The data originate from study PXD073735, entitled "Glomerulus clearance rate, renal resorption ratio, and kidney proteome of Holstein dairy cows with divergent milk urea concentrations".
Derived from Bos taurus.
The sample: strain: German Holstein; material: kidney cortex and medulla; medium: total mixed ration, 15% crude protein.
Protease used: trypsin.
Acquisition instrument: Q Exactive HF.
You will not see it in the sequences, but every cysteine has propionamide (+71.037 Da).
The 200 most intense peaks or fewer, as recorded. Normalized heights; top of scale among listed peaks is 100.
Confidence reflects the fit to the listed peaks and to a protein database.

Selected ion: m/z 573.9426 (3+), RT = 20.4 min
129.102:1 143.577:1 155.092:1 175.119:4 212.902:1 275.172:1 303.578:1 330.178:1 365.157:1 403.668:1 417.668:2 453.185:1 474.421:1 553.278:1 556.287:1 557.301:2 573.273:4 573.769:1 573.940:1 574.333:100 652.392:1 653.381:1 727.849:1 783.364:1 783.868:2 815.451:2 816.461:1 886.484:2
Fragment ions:
175.119 → y1
652.392 → y5
815.451 → y6
886.484 → y7
727.849 → y12^2+
417.668 → b7^2+
453.185 → b8^2+
783.364 → y13-17^2+
573.940 → parent^3+
783.868 → y13-17^2+ iso1
816.461 → y6 iso1
Ranking:
1. HQADACHAYQIVHR, probability 0.90
Formula: C73H110N26O21S | Theoretical neutral mass: 1718.8060 Da | Precursor mass error: +0.0 ppm | Share of listed intensity explained: 13% | Cleavages seen: 5 of 13 | Neutral mass: 1718.806 Da | Residues whose order the peaks leave open: H1-Q2, A3-H7, Q10-H13